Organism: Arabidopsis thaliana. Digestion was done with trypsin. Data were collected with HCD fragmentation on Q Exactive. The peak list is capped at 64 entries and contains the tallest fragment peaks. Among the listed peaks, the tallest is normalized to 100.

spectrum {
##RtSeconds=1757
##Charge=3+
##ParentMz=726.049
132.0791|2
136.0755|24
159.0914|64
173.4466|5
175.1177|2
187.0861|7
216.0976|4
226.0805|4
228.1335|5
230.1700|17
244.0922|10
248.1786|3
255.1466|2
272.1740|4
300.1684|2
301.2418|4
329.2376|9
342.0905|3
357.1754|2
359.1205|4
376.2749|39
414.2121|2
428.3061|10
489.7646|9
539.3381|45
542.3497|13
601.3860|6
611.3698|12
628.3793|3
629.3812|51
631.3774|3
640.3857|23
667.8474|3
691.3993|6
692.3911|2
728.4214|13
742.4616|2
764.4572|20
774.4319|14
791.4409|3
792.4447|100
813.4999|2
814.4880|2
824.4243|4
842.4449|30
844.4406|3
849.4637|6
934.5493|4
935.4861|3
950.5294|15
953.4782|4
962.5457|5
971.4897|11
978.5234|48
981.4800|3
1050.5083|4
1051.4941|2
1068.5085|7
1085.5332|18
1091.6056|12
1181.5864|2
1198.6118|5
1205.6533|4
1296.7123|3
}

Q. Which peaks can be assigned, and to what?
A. 376.2749 [y1 +K(tmt)]; 539.3381 [y2 +Y]; 640.3857 [y3 +T]; 842.4449 [y5 +DS]; 971.4897 [y6 +E]; 1085.5332 [y7 +N]; 1198.6118 [y8 +L]; 329.2376 [b1 +(tmt)-V]; 428.3061 [b2 +V]; 542.3497 [b3 +N]; 629.3812 [b4 +S]; 792.4447 [b5 +Y]; 978.5234 [b6 +W]; 1091.6056 [b7 +L]; 1205.6533 [b8 +N]; 953.4782 [y6-H2O]; 1068.5085 [y7-NH3]; 1181.5864 [y8-NH3]; 611.3698 [b4-H2O]; 774.4319 [b5-H2O]; 301.2418 [a1]; 601.3860 [a4]; 950.5294 [a6]; 216.0976 [int(NE-CO)]; 226.0805 [int(NE-H2O)]; 228.1335 [int(LN)]; 244.0922 [int(NE)]; 272.1740 [int(WL-CO)]; 300.1684 [int(WL)]; 357.1754 [int(LNE)]; 359.1205 [int(NED)]; 414.2121 [int(WLN)]; 136.0755 [immonium Y]; 159.0914 [immonium W]; 230.1700 [tag ion]

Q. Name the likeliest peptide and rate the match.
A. (tmt)-VVNSYWLNEDSTYK(tmt)
Assignment confidence: 99%
Alternatives: n/a

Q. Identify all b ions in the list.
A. b1, b2, b3, b4, b5, b6, b7 and b8.

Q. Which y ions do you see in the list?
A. y1, y2, y3, y5, y6, y7 and y8.